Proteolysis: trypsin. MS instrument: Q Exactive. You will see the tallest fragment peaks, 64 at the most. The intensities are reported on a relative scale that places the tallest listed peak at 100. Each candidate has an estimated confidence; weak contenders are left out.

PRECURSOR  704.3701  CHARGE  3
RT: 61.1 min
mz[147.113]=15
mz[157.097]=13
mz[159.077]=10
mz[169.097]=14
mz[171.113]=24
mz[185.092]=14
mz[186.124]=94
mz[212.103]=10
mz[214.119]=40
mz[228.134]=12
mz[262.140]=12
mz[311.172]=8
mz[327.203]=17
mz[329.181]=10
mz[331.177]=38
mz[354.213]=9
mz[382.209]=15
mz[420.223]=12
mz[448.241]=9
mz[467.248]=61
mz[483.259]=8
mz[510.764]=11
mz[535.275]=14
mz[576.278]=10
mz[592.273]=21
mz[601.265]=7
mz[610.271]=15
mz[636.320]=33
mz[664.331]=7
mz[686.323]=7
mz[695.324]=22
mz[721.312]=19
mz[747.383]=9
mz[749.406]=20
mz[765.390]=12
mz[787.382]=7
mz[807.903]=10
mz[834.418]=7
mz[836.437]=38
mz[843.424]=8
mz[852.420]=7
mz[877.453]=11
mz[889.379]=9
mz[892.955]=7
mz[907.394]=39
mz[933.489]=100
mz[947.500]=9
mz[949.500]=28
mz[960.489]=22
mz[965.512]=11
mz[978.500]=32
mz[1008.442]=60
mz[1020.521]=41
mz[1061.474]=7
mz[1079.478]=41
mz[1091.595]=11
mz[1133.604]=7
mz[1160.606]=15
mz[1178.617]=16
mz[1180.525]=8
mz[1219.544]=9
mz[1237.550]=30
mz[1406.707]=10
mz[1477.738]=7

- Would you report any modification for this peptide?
  No, there is none to report.

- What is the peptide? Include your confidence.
  NVIVAHAGDTLSPSLTSSVDK 99%

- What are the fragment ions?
  147.113  y1
157.097  internal-SP-CO
171.113  internal-VA
185.092  internal-SP
186.124  a2
214.119  b2
262.140  y2
327.203  b3
448.241  y4
467.248  y9(2+)
510.764  y10(2+)
535.275  y5
636.320  y6
749.406  y7
807.903  y16(2+)
834.418  y17-H2O(2+)
836.437  y8
843.424  y17(2+)
877.453  b9
892.955  y18(2+)
933.489  y9
949.500  y19(2+)
960.489  b10-H2O
978.500  b10
1020.521  y10
1091.595  b11
1133.604  y11
1160.606  b12-H2O
1178.617  b12
1406.707  y14
1477.738  y15